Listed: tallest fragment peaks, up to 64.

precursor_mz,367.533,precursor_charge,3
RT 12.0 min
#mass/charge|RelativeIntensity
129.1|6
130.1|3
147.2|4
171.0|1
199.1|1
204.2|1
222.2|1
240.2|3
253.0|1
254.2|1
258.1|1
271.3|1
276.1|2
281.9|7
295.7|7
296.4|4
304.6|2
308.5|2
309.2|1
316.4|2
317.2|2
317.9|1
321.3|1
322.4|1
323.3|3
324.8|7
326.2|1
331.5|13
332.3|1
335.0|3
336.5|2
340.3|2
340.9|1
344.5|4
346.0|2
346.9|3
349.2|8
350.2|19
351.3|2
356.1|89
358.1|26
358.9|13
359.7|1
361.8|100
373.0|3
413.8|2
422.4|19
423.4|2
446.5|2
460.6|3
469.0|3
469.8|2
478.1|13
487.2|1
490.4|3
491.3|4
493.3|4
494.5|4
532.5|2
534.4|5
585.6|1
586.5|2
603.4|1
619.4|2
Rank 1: EKVNHAFQK - strong
Modifications: none | Theoretical neutral mass: 1099.5774 Da | Bonds covered: 2 of 8 | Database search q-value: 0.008
Peak annotations: 147.2 is y1, 240.2 is b2-H2O, 331.5 is b6-H2O^2+, 361.8 is parent-H2O^3+, 422.4 is y7^2+ or y3, 478.1 is b8^2+, 493.3 is y4

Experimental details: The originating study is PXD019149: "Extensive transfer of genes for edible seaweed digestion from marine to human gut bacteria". The sample is from Bacteroides thetaiotaomicron. Cells harvested in mid-exponential phase; soluble proteome by sonication, then SDS-PAGE with 10 gel slices and trypsin digestion; nano-UPLC C18 reversed-phase on LTQ-Orbitrap. Conditions of this sample: strain: 3731. Protease: trypsin. The mass spectrometer used was LTQ Orbitrap Classic, with CID as the fragmentation method. Low-resolution MS/MS; allow 0.5 m/z on fragment masses.